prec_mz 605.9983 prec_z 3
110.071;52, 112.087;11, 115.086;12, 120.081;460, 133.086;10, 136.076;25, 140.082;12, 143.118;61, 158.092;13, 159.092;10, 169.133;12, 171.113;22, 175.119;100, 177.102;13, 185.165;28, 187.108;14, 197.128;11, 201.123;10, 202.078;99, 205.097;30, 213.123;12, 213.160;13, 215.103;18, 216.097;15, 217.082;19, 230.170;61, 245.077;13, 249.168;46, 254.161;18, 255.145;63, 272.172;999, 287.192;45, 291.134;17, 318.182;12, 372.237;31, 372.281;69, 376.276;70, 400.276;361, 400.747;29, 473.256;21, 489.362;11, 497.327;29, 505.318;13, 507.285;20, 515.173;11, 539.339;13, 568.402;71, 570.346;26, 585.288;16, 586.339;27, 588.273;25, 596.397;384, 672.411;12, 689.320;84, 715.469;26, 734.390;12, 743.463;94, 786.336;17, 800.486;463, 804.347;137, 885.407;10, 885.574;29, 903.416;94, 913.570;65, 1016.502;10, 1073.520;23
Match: [TMT6plex]-GIPVFGIVDTNSDPR
P(correct): 0.99
Mods: a TMT 6/10/11-plex tag on the N-terminus
Precursor error: +0.1 ppm
Matched intensity: 86%
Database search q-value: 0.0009
Observed mass: 1814.973 Da
Peptide ends: one end was not made by the enzyme
Peaks accounted for: 272.17: y2; 800.49: b6; 120.08: imm F; 596.40: b4; 400.28: b2; 804.35: y7; 175.12: y1; 743.46: b5; 903.42: y8; 689.32: y6; 568.40: a4; 372.28: a2; 913.57: b7; 255.15: y2-NH3; 143.12: GI-CO internal; 230.17: whole tag; 287.19: b1; 205.10: FG internal; 885.57: a7; 497.33: b3; 185.17: IV-CO internal; 715.47: a5; 588.27: y5; 1073.52: y10; 171.11: GI internal; 217.08: DT internal; 254.16: y2-H2O; 215.10: VD internal; 786.34: y7-H2O; 216.10: TN internal; 187.11: VD-CO internal; 213.16: IV internal; 158.09: y1-NH3; 177.10: FG-CO internal; 318.18: FGI internal; 169.13: PV-CO internal; 112.09: imm R-NH3; 197.13: PV internal; 885.41: y8-H2O; 1016.50: y9

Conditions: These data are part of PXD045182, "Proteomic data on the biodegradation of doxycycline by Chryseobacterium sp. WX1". This sample is of Chryseobacterium sp. P567 origin. Sample conditions: strain: WX1; material: cells; time: 24 h; medium: doxycycline degradation medium. Enzyme: trypsin. Fragmentation: HCD; instrument: Orbitrap Exploris 480.